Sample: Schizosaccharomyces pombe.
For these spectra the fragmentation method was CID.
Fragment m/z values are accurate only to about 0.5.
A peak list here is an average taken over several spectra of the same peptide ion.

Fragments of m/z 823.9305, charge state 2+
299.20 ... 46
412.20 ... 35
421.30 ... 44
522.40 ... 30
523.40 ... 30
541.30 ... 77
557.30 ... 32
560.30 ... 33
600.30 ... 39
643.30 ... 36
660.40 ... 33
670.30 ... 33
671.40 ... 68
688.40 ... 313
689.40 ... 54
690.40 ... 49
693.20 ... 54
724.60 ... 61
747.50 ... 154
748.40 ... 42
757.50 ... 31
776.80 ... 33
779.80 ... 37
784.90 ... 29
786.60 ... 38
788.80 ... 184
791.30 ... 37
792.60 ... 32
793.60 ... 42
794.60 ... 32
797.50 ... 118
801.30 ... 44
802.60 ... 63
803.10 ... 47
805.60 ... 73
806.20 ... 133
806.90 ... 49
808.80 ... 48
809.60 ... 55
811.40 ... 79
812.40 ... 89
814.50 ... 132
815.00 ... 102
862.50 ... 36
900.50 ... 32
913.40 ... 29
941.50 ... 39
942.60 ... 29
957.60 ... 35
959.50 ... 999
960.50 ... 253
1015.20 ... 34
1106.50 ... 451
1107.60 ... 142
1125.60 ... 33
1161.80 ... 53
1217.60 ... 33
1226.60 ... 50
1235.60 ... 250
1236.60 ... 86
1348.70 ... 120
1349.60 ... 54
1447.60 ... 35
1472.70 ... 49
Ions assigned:
  421.30 y3
  522.40 y4
  690.40 y6
  747.50 y7
  862.50 y8
  959.50 y9
  1106.50 y10
  1235.60 y11
  1348.70 y12
  788.80 y14++
  299.20 b3
  412.20 b4
  541.30 b5
  688.40 b6
  900.50 b8
  957.60 b9
  1125.60 b11
  1226.60 b12
  1472.70 b14
  941.50 y9-H2O
  1217.60 y11-H2O
  523.40 b5-H2O
  670.30 b6-H2O
  671.40 b6-NH3
  660.40 a6
  815.00 precursor-H2O++
  689.40 b6 iso1
  748.40 y7 iso1
  942.60 y9-H2O iso1
  960.50 y9 iso1
  1236.60 y11 iso1
  1349.60 y12 iso1
Matches:
- AQVIEFPDGPATFVR	99%
Modified residues: none
Elemental formula: C76H115N19O22
Theoretical neutral mass: 1645.8464 Da
Matched intensity: 68%
Bond coverage: 11 of 14
Taxon: Schizosaccharomyces pombe
Order not shown by the fragments: Q2-V3, P10-A11, F13-V14